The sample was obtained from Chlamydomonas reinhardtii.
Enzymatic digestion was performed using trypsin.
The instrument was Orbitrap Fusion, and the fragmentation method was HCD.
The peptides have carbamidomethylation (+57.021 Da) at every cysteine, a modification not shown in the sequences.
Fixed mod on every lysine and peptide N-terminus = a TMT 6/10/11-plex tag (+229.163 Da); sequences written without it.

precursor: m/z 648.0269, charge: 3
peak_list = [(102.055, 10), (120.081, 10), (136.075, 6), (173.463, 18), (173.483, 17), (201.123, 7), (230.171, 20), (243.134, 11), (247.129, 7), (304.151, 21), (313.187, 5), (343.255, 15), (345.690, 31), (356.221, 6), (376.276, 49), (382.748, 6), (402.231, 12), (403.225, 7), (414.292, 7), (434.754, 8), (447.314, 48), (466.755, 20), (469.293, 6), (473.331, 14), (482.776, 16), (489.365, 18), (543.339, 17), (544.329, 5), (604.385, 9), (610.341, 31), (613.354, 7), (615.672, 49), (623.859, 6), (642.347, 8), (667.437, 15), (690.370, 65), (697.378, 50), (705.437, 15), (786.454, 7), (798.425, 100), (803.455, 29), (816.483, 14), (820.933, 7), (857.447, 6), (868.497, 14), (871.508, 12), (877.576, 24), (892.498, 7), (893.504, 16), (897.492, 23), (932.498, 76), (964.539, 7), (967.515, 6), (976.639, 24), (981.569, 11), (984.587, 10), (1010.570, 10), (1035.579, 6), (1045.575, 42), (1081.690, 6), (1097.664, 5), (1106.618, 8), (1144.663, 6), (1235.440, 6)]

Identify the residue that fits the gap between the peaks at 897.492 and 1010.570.
The interval measures 113.078 and matches leucine or isoleucine (L/I), residue mass 113.084.

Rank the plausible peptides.
#1 LAEM[Oxidation]IELVTSM[Dioxidation]AK 90%

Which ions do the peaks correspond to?
376.276 y1, 447.314 y2, 610.341 y3, 697.378 y4, 798.425 y5, 897.492 y6, 1010.570 y7, 343.255 b1, 414.292 b2, 543.339 b3, 690.370 b4, 803.455 b5, 932.498 b6, 1045.575 b7, 868.497 b6-64, 642.347 precursor-17^3, 201.123 internal VT, 243.134 internal IE, 356.221 internal IEL, 102.055 imm E, 230.171 whole tag

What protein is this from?
Calcium-transporting ATPase (CHLRE_02g145100v5, A0A2K3E3U6), residues 528 to 540.

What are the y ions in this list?
y1, y2, y3, y4, y5, y6 and y7.